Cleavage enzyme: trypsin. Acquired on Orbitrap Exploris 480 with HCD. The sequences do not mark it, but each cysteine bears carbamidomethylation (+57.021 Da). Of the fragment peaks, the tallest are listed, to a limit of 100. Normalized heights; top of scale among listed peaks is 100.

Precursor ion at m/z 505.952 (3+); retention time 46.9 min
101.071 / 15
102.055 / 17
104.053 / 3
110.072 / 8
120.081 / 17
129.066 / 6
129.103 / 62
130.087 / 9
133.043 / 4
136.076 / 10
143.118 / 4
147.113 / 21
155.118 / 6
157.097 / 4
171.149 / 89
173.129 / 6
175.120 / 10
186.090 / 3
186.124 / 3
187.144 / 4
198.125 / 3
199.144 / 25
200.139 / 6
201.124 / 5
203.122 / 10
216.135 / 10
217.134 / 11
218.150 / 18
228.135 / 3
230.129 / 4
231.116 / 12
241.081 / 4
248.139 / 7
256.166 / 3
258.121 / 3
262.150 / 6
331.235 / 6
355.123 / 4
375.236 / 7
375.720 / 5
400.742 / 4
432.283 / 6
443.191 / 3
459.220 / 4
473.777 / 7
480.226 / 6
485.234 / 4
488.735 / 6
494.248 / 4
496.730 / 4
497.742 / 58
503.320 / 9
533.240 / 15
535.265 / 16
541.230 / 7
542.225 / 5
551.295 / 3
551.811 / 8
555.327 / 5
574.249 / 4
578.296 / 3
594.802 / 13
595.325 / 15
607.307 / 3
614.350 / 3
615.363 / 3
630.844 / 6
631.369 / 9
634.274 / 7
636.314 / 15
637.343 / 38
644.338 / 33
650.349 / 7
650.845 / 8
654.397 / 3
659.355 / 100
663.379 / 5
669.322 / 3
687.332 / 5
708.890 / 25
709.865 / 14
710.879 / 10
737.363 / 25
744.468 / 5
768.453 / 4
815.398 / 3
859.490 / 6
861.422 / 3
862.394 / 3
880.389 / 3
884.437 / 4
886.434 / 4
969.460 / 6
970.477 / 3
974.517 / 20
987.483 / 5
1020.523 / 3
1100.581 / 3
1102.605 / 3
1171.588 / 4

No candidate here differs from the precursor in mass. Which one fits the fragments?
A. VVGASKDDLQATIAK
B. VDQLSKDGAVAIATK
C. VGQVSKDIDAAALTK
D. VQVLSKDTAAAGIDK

A, peptide VVGASKDDLQATIAK.

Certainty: 0.99
Annotated peaks: 659.36 -> y13²⁺, 171.15 -> a2, 129.10 -> y1-H2O, 708.89 -> y14²⁺, 199.14 -> b2, 147.11 -> y1, 974.52 -> y9, 218.15 -> y2, 595.33 -> y11²⁺, 101.07 -> Imm-Q, 130.09 -> y1-NH3, 503.32 -> y5, 650.85 -> y13-NH3²⁺, 551.81 -> y10²⁺, 650.35 -> y13-H2O²⁺, 200.14 -> y2-H2O, 859.49 -> y8, 630.84 -> y12²⁺, 331.24 -> y3, 432.28 -> y4, 201.12 -> y2-NH3, 744.47 -> y7, 614.35 -> y6-NH3, 1102.61 -> y10, 228.14 -> int VGA, 256.17 -> b3
Another precursor seems to contribute: QFTTCLSR (2+), giving 175.12 -> y1, 262.15 -> y2, 375.24 -> y3, 535.27 -> y4, 636.31 -> y5, 737.36 -> y6, 884.44 -> y7